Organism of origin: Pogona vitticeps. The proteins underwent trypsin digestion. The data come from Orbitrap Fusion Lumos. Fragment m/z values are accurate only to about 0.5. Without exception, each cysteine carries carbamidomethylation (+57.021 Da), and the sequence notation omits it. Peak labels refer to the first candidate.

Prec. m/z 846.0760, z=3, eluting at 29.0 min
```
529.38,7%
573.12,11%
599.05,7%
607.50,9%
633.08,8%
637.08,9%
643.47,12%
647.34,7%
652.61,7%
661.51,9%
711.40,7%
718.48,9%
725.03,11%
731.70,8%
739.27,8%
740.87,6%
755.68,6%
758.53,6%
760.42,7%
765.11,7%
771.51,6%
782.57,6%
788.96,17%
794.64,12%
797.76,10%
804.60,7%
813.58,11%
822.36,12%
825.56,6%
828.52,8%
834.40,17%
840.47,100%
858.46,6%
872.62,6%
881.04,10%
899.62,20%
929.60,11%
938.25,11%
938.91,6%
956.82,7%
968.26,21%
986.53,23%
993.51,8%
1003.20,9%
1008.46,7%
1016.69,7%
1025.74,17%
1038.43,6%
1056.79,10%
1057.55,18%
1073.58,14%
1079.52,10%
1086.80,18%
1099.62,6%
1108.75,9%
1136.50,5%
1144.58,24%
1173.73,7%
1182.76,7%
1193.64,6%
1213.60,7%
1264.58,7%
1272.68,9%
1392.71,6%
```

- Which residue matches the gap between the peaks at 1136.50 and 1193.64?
  gap=57.14; residue=glycine (G); residue mass=57.02

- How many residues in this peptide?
  A total of 30 residues.

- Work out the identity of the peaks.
  y7 = 643.47, y8 = 771.51, y9 = 872.62, y10 = 929.60, y11 = 986.53, y12 = 1057.55, y13 = 1144.58, y15 = 1272.68, y15^2 = 637.08, y19^2 = 765.11, y22^2 = 899.62, y23^2 = 968.26, y24^2 = 1025.74, y28^2 = 1182.76, y28^3 = 788.96, b8 = 739.27, b11 = 1008.46, b12 = 1079.52, b13 = 1136.50, b14 = 1193.64, b15 = 1264.58, b16^2 = 661.51, b17 = 1392.71, b20^2 = 804.60, b27^2 = 1108.75, b9-H2O = 822.36, b27-H2O^2 = 1099.62

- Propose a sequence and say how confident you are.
  * ATSGAVDHTPAAGGAGASAGGTKGGHASSK 0.99

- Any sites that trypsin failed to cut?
  Missed sites: 1, after K23.

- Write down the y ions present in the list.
  y7, y8, y9, y10, y11, y12, y13, y15, y19, y22, y23, y24 and y28.

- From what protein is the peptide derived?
  Microtubule-associated protein 6 (MAP6, A0A6J0V473), residues 81 to 110.

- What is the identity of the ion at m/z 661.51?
  Assignment for m/z 661.51: b16^2, i.e. the first 16 residues (ATSGAVDHTPAAGGAG), charge 2+.